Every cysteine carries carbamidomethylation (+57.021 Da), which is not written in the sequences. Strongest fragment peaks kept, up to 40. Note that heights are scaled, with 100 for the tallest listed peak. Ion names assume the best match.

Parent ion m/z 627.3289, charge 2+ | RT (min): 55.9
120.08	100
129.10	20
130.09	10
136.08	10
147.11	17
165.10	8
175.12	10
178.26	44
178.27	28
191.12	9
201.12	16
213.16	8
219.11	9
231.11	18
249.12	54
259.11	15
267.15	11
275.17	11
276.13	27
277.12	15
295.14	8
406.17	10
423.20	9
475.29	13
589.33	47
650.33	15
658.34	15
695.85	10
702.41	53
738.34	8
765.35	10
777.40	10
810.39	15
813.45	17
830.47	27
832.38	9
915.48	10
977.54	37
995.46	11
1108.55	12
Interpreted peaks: 147.11: y1, 275.17: y2, 475.29: y4, 589.33: y5, 702.41: y6, 830.47: y7, 977.54: y8, 277.12: b2, 129.10: y1-18, 130.09: y1-17, 813.45: y7-17, 259.11: b2-18, 406.17: b3-18, 249.12: a2, 201.12: internal-SL, 267.15: internal-FF-28, 276.13: internal-FQ, 295.14: internal-FF, 423.20: internal-FFQ, 120.08: imm F
Ranked matches:
* EFFQINSLQK (confidence 99%)
Chemical formula: C58H88N14O17
Monoisotopic mass: 1252.6452 Da
Intensity explained: 66%
Backbone bonds with an ion: 7 of 9
Order not shown by the fragments: E1-F2, S7-L8

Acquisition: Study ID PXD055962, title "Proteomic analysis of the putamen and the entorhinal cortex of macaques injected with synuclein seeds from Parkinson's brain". Putamen and entorhinal cortex patches lysed in RIPA; 5 µg protein short SDS-PAGE, in-gel trypsin digestion, peptide extraction; label-free LC-MS/MS on Orbitrap Fusion Lumos. The sample: organism: Papio (baboon). The sample was digested using trypsin. Acquisition: HCD on Orbitrap Fusion Lumos.